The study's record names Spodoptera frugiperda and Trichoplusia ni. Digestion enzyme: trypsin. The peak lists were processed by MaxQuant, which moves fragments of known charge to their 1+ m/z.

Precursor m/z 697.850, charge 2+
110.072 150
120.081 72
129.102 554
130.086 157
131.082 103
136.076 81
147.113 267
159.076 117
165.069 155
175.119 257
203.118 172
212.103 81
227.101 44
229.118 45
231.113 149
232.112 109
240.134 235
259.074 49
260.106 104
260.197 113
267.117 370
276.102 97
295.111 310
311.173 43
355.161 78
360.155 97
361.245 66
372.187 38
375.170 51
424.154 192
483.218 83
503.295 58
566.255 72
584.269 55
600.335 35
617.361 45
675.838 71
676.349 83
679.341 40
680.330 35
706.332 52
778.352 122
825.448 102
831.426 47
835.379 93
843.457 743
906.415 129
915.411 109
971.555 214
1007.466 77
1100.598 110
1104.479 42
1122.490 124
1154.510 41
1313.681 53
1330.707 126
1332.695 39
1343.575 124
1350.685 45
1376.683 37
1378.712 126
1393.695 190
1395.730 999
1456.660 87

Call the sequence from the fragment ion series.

The precursor ion at m/z 697.850 carries charge 2+, so its neutral mass is 1393.685 Da.

Take water plus a proton (19.018) as the start and read the y series from the C-terminus:
y1 147.113: +128.095 = K
y2 260.197: +113.084 = L/I
y3 361.245: +101.048 = T
y5 617.361: +256.116 = possibly Q + Q
y7 843.457: +226.096 = possibly E + P
y8 971.555: +128.098 = K
y9 1100.598: +129.043 = E
How far from the last y ion to MH+? 294.09 = possibly F + M(+15.99), or M + Y

b ions in order from the N-terminus, measured from a proton (1.007):
b2 295.111: +294.104 = possibly F + M(+15.99), or M + Y
b3 424.154: +129.043 = E
b(n) 778.352: +354.198 = a gap (residues unknown)

Together the steps give [294.104 Da]EK[226.096 Da][256.116 Da]TLK, with each open stretch written as its mass. L = Leu or Ile.

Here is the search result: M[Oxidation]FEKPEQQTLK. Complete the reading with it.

294.104 Da is M[Oxidation]F, whose residues add up to 294.104.
226.096 Da is PE, whose residues add up to 226.095.
256.116 Da is QQ, whose residues add up to 256.117.
Peptide mass: 1393.691 Da (calculated).

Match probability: 99%
Peaks accounted for:
ion	m/z
y1	147.113
y2	260.197
y3	361.245
y5	617.361
y7	843.457
y8	971.555
y9	1100.598
b2	295.111
b3	424.154
b6	778.352
y1-H2O	129.102
y1-NH3	130.086
y5-NH3	600.335
y7-H2O	825.448
b2-CH4SO	231.113
b3-CH4SO	360.155
a2	267.117
PEQ internal	355.161
PEQQ internal	483.218
PEQQT internal	584.269
imm F	120.081